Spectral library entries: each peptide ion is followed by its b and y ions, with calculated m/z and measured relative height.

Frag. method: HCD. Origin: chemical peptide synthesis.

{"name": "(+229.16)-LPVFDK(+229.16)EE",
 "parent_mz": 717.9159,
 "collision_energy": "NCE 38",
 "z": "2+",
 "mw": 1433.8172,
 "peakList": [[343.254, 100, "b(1)"], [440.307, 4, "b(2)"], [539.375, 7, "b(3)"], [546.792, 5, "y(7)^2"], [579.868, 3, "b(6)^2"], [634.361, 41, "y(3)"], [644.389, 5, "b(7)^2"], [749.388, 11, "y(4)"], [801.471, 12, "b(5)"], [896.456, 16, "y(5)"], [995.525, 5, "y(6)"], [1092.578, 65, "y(7)"]]}

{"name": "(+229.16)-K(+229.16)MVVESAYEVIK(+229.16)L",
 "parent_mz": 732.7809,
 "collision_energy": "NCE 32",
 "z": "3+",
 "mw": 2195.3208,
 "peakList": [[294.218, 4, "b(1)^2"], [359.738, 11, "b(2)^2"], [409.272, 33, "b(3)^2"], [458.806, 22, "b(4)^2"], [489.360, 47, "y(2)"], [523.328, 51, "b(5)^2"], [566.844, 53, "b(6)^2"], [587.428, 2, "b(1)"], [602.362, 71, "b(7)^2"], [602.444, 40, "y(3)"], [683.894, 42, "b(8)^2"], [701.512, 36, "y(4)"], [748.415, 100, "b(9)^2"], [797.949, 36, "b(10)^2"], [817.537, 4, "b(3)"], [830.555, 29, "y(5)"], [854.491, 7, "b(11)^2"], [916.605, 4, "b(4)"], [993.618, 20, "y(6)"], [1045.648, 4, "b(5)"], [1064.655, 7, "y(7)"], [1132.680, 4, "b(6)"], [1151.687, 9, "y(8)"], [1203.717, 4, "b(7)"], [1280.730, 7, "y(9)"], [1379.798, 4, "y(10)"]]}

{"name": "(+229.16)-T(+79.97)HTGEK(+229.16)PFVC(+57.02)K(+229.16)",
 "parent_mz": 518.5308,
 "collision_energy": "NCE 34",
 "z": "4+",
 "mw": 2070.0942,
 "peakList": [[268.657, 10, "y(2)^2"], [274.625, 8, "b(2)^2"], [318.191, 4, "y(3)^2"], [325.149, 6, "b(3)^2"], [353.660, 3, "b(4)^2"], [376.276, 38, "y(1)"], [398.209, 25, "b(6)^3"], [411.184, 5, "b(1)"], [418.181, 10, "b(5)^2"], [430.560, 13, "b(7)^3"], [440.252, 20, "y(5)^2"], [455.937, 7, "y(7)^3"], [479.583, 13, "b(8)^3"], [512.606, 2, "b(9)^3"], [536.306, 100, "y(2)"], [548.243, 4, "b(2)"], [596.810, 30, "b(6)^2"], [618.881, 14, "y(6)^2"], [635.375, 38, "y(3)"], [683.402, 6, "y(7)^2"], [711.913, 25, "y(8)^2"], [718.871, 4, "b(8)^2"], [762.436, 6, "y(9)^2"], [782.443, 13, "y(4)"], [879.496, 21, "y(5)"]]}

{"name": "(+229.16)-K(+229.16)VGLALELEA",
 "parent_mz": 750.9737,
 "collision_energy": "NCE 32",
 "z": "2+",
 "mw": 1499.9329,
 "peakList": [[219.098, 2, "y(2)"], [332.182, 2, "y(3)"], [464.323, 28, "b(5)^2"], [520.865, 30, "b(6)^2"], [585.387, 100, "b(7)^2"], [587.428, 4, "b(1)"], [641.929, 34, "b(8)^2"], [686.497, 2, "b(2)"], [706.450, 26, "b(9)^2"], [743.518, 1, "b(3)"], [856.602, 2, "b(4)"], [927.639, 4, "b(5)"], [1040.723, 3, "b(6)"], [1169.766, 5, "b(7)"]]}

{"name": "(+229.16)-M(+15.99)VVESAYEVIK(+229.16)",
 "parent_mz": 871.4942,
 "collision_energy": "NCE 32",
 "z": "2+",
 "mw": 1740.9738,
 "peakList": [[376.276, 100, "y(1)"], [377.206, 32, "b(1)"], [476.274, 23, "b(2)"], [489.360, 53, "y(2)"], [575.342, 18, "b(3)"], [588.428, 40, "y(3)"], [704.385, 18, "b(4)"], [717.471, 26, "y(4)"], [791.417, 10, "b(5)"], [880.534, 34, "y(5)"], [951.571, 27, "y(6)"], [1025.517, 8, "b(7)"], [1038.603, 48, "y(7)"], [1154.560, 19, "b(8)"], [1167.646, 40, "y(8)"], [1253.629, 15, "b(9)"], [1266.714, 40, "y(9)"], [1365.783, 27, "y(10)"]]}

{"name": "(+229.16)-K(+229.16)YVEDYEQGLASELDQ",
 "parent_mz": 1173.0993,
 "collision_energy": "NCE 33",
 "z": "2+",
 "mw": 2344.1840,
 "peakList": [[147.076, 14, "y(1)"], [262.103, 25, "y(2)"], [375.187, 11, "y(3)"], [504.230, 3, "y(4)"], [587.428, 14, "b(1)"], [591.262, 5, "y(5)"], [662.299, 4, "y(6)"], [750.491, 7, "b(2)"], [757.401, 35, "b(8)^2"], [775.383, 1, "y(7)"], [785.911, 100, "b(9)^2"], [832.405, 2, "y(8)"], [842.453, 63, "b(10)^2"], [849.560, 8, "b(3)"], [877.972, 49, "b(11)^2"], [921.488, 17, "b(12)^2"], [960.463, 1, "y(9)"], [978.602, 7, "b(4)"], [986.009, 21, "b(13)^2"], [1042.551, 7, "b(14)^2"], [1093.629, 23, "b(5)"], [1100.065, 19, "b(15)^2"], [1256.693, 6, "b(6)"], [1385.735, 11, "b(7)"], [1513.794, 7, "b(8)"], [1570.815, 4, "b(9)"], [1683.899, 5, "b(10)"], [1754.937, 2, "b(11)"]]}